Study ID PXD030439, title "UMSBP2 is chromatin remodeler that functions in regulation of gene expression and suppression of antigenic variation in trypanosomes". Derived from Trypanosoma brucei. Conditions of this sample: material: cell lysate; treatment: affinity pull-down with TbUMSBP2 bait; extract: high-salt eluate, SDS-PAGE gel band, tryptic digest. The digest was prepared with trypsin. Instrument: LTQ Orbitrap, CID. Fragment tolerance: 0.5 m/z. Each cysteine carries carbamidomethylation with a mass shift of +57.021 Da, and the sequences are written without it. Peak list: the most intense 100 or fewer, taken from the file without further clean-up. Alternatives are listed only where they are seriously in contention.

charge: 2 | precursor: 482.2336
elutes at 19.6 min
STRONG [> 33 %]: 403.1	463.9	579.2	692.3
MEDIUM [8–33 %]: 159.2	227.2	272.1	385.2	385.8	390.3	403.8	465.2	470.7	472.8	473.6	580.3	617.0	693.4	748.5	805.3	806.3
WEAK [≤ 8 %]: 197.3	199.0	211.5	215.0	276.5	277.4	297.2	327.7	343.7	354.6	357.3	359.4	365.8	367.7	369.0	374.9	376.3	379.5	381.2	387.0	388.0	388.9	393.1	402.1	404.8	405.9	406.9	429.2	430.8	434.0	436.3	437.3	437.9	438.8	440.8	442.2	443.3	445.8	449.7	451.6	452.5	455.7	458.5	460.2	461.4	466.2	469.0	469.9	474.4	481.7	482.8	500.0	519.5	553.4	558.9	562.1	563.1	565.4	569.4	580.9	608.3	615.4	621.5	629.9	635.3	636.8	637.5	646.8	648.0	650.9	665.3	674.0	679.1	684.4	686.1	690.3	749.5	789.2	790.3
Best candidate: SAIIDCER
Reliability: firm, 99%
Modified residues: only the fixed ones
Calculated monoisotopic mass: 962.4491 Da
Precursor error: +3.6 ppm
Source protein: STI1 domain-containing protein (Tb06.4F7.320, Q585Z8)
Location: 190-197
Order taken from the database: S1-A2, D5-E7
Interpreted peaks:
b2	159.2
b3	272.1
b4	385.2
y6^2	403.1
y4	579.2
y4+i	580.3
y5	692.3
y5+i	693.4
b7	789.2
y6	805.3
y6+i	806.3